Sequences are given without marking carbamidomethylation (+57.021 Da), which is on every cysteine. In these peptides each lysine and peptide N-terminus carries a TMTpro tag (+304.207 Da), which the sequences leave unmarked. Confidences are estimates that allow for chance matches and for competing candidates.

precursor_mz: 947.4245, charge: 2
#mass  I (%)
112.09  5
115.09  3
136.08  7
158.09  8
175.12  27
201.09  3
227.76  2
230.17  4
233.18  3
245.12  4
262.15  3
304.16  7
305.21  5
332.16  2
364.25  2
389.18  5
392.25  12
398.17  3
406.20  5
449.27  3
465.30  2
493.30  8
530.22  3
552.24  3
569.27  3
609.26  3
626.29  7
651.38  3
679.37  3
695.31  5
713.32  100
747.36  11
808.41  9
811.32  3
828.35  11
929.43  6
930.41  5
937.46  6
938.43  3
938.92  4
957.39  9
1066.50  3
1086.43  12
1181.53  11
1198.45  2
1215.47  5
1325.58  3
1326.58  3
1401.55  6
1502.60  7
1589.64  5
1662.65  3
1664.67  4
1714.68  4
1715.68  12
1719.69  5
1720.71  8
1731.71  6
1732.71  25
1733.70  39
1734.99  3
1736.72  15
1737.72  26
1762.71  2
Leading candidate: STWEEEDSGYGSSR 99%
Calculated monoisotopic mass: 1892.8349 Da | Bonds covered: 12 of 13 | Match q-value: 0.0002 | Protein: Pre-mRNA-splicing factor ATP-dependent RNA helicase PRP16 (DHX38, Q92620) | Residues: 213-226 | Observed mass: 1892.834 Da | Order taken from the database: G11-S12
Fragment annotation:
175.12	y(1)
262.15	y(2)
406.20	y(4)
569.27	y(5)
626.29	y(6)
713.32	y(7)
828.35	y(8)
957.39	y(9)
1086.43	y(10)
1215.47	y(11)
1401.55	y(12)
1502.60	y(13)
392.25	b(1)
493.30	b(2)
679.37	b(3)
808.41	b(4)
937.46	b(5)
1066.50	b(6)
1181.53	b(7)
1325.58	b(9)
158.09	y(1)-NH3
245.12	y(2)-NH3
332.16	y(3)-NH3
389.18	y(4)-NH3
552.24	y(5)-NH3
609.26	y(6)-NH3
695.31	y(7)-H2O
811.32	y(8)-NH3
1198.45	y(11)-NH3
364.25	a(1)
465.30	a(2)
651.38	a(3)
938.43	precursor-H2O^2
938.92	precursor-NH3^2
112.09	imm R-NH3
136.08	imm Y
305.21	cleaved tag
1326.58	b(9)+i

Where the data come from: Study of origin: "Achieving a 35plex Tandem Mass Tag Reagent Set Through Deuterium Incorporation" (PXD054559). Sample organism: Homo sapiens. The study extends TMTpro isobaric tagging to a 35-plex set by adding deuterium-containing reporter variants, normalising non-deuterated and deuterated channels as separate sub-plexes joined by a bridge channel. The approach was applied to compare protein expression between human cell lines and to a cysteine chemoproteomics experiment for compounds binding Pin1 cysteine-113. The sample: material: cells. Proteins were proteolysed with trypsin. Fragmentation technique: HCD.